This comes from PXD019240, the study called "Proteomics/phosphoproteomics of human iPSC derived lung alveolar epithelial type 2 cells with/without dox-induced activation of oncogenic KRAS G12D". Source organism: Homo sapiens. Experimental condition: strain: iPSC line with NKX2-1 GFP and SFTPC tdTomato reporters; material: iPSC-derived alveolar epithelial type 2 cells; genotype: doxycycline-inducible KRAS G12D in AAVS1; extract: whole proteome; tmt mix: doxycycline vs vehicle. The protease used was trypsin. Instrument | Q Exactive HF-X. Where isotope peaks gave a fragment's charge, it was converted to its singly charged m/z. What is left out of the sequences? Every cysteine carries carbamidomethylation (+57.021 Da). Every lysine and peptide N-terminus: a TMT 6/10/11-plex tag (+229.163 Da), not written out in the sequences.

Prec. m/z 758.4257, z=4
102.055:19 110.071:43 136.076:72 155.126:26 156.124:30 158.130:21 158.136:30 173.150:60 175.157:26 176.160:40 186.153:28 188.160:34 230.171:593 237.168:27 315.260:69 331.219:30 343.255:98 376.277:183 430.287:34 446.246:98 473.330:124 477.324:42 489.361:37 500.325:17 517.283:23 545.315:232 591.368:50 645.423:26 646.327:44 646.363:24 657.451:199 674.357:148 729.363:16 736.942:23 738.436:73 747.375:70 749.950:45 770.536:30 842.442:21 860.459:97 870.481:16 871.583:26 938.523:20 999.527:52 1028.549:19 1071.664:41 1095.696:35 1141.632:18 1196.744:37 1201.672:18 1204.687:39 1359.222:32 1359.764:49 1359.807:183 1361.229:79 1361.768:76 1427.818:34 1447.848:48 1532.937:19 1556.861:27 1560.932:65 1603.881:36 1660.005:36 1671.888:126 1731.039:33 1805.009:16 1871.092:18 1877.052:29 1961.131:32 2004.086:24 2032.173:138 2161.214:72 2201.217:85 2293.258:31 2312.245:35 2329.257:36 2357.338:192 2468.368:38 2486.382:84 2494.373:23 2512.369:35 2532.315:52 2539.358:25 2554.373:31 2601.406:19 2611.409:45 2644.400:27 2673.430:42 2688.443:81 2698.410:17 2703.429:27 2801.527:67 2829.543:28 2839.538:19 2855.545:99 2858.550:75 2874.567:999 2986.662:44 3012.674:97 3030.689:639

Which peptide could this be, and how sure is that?
LSDEPVEAKEDYTKFNTK (prob. 99%)

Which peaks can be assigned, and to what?
376.277 → y1
477.324 → y2
591.368 → y3
738.436 → y4
1095.696 → y5
1196.744 → y6
1359.807 → y7
1603.881 → y9
1961.131 → y10
2032.173 → y11
2161.214 → y12
2357.338 → y14
2486.382 → y15
2601.406 → y16
2688.443 → y17
343.255 → b1
430.287 → b2
545.315 → b3
674.357 → b4
870.481 → b6
999.527 → b7
1427.818 → b9
1556.861 → b10
1671.888 → b11
2293.258 → b14
2554.373 → b16
2468.368 → y15-H2O
315.260 → a1
646.363 → a4
3030.689 → precursor
102.055 → imm E
136.076 → imm Y
230.171 → intact tag

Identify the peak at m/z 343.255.
Peak at m/z 343.255, assigned b1: the first residue (L), charge 1+.

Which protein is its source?
Ribonuclease H2 subunit B (RNASEH2B, Q5TBB1), residues 251 to 268.

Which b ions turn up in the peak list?
b1, b2, b3, b4, b6, b7, b9, b10, b11, b14 and b16.

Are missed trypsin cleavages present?
2 altogether: after K9 and K14.